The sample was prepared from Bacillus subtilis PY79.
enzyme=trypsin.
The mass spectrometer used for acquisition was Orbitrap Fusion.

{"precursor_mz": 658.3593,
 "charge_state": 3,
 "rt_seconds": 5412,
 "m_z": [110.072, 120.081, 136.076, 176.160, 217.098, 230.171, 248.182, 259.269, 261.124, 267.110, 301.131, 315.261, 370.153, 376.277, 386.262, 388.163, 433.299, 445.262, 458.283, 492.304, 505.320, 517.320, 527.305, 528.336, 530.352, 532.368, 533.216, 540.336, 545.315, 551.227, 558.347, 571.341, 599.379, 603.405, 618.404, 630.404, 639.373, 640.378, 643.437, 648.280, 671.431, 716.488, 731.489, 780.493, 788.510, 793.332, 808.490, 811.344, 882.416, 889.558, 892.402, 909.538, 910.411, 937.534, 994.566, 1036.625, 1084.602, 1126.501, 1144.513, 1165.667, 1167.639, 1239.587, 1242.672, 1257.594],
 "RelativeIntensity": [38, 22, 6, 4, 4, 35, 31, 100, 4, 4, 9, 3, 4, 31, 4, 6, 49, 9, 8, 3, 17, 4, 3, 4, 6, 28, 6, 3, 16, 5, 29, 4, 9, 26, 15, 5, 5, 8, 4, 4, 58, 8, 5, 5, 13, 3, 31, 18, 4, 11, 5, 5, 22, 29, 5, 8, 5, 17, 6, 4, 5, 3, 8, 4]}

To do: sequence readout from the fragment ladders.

Precursor m/z 658.3593, charge 3+, neutral mass 1972.056 Da.

y series, read from the C-terminus, beginning at water plus a proton (19.018):
y1 376.277: +357.259 = K(+229.16)
y2 433.299: +57.022 = G
y3 532.368: +99.069 = V
y4 603.405: +71.037 = A
y5 716.488: +113.083 = L/I
From the final y ion to the full peptide (MH+): 1256.58 = a gap that this step does not resolve

b ladder from the N-terminus, baseline proton = 1.007:
b2 301.131: +300.124 = a gap consistent with H + Y, or N + W
b3 388.163: +87.032 = S
b4 551.227: +163.064 = Y
b5 648.280: +97.053 = P
b6 811.344: +163.064 = Y
b7 910.411: +99.067 = V
b9 1144.513: +234.102 = a gap consistent with A + Y, or F + S, or H + P
b10 1257.594: +113.081 = L/I

Partial sequence: <300.124>SYPYV<234.102>LLAVGK[TMT6plex]. L is written for L/I.

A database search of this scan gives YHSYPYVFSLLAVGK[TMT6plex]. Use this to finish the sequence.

300.124: YH, 300.122 by calculation
234.102: FS, 234.100 by calculation
Whole peptide: calculated 1972.066 Da, measured 1972.056.

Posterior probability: 99%
Assigned peaks:
  110.072 H immonium
  120.081 F immonium
  136.076 Y immonium
  230.171 whole tag
  267.110 b(4)-H2O++
  301.131 b(2)
  370.153 b(3)-H2O
  376.277 y(1)
  388.163 b(3)
  433.299 y(2)
  532.368 y(3)
  533.216 b(4)-H2O
  551.227 b(4)
  603.405 y(4)
  648.280 b(5)
  716.488 y(5)
  793.332 b(6)-H2O
  811.344 b(6)
  882.416 a(7)
  892.402 b(7)-H2O
  910.411 b(7)
  1126.501 b(9)-H2O
  1144.513 b(9)
  1239.587 b(10)-H2O
  1257.594 b(10)